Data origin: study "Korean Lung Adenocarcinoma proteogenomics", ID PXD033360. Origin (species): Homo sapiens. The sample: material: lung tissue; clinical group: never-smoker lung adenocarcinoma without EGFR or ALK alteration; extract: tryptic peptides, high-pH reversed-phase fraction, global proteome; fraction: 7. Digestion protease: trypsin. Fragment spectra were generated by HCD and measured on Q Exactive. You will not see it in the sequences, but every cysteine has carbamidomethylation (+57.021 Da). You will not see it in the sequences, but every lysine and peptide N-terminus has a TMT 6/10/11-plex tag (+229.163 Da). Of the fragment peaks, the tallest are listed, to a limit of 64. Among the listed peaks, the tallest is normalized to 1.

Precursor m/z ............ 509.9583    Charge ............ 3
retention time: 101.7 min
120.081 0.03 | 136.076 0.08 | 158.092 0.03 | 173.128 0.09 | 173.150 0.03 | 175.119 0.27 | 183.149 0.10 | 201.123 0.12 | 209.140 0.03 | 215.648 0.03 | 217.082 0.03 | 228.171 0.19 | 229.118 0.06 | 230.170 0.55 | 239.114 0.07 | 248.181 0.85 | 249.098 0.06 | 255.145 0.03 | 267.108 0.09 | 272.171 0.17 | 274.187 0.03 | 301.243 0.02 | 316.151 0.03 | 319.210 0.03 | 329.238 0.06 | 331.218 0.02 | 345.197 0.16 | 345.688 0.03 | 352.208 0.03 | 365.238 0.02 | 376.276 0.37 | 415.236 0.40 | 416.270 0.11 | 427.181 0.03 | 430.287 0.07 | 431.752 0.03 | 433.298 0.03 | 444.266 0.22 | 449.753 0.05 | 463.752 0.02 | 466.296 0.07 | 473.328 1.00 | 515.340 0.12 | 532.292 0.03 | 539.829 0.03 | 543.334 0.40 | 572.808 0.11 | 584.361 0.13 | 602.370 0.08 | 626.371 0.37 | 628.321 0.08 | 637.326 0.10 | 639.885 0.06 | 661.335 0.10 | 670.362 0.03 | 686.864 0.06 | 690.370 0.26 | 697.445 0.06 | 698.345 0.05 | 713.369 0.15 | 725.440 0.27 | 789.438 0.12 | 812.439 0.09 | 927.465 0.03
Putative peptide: DVVM[Oxidation]VHEPK (very high)
Calculated monoisotopic mass: 1526.8532 Da
Error: -0.1 ppm
Bonds covered: 8 of 8
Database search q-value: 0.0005
Protein match: Kinesin-like protein KIF2A (KIF2A, O00139)
Location: 252-260
Taxon: Homo sapiens
Order not fixed by the main ion series: none
Peak labels:
120.081 0.03 ? | 136.076 0.08 ? | 158.092 0.03 ? | 173.128 0.09 ? | 173.150 0.03 ? | 175.119 0.27 ? | 183.149 0.10 ? | 201.123 0.12 ? | 209.140 0.03 ? | 215.648 0.03 ? | 217.082 0.03 ? | 228.171 0.19 ? | 229.118 0.06 ? | 230.170 0.55 whole tag | 239.114 0.07 ? | 248.181 0.85 ? | 249.098 0.06 ? | 255.145 0.03 ? | 267.108 0.09 ? | 272.171 0.17 ? | 274.187 0.03 ? | 301.243 0.02 ? | 316.151 0.03 ? | 319.210 0.03 ? | 329.238 0.06 ? | 331.218 0.02 ? | 345.197 0.16 b1 | 345.688 0.03 ? | 352.208 0.03 ? | 365.238 0.02 ? | 376.276 0.37 y1 | 415.236 0.40 ? | 416.270 0.11 a2 | 427.181 0.03 ? | 430.287 0.07 ? | 431.752 0.03 ? | 433.298 0.03 ? | 444.266 0.22 b2 | 449.753 0.05 ? | 463.752 0.02 b6^2 | 466.296 0.07 ? | 473.328 1.00 y2 | 515.340 0.12 a3 | 532.292 0.03 ? | 539.829 0.03 ? | 543.334 0.40 b3 | 572.808 0.11 ? | 584.361 0.13 y3-H2O | 602.370 0.08 y3 | 626.371 0.37 b4-CH4SO | 628.321 0.08 ? | 637.326 0.10 ? | 639.885 0.06 ? | 661.335 0.10 ? | 670.362 0.03 ? | 686.864 0.06 ? | 690.370 0.26 b4 | 697.445 0.06 ? | 698.345 0.05 ? | 713.369 0.15 ? | 725.440 0.27 b5-CH4SO | 789.438 0.12 b5 | 812.439 0.09 ? | 927.465 0.03 ?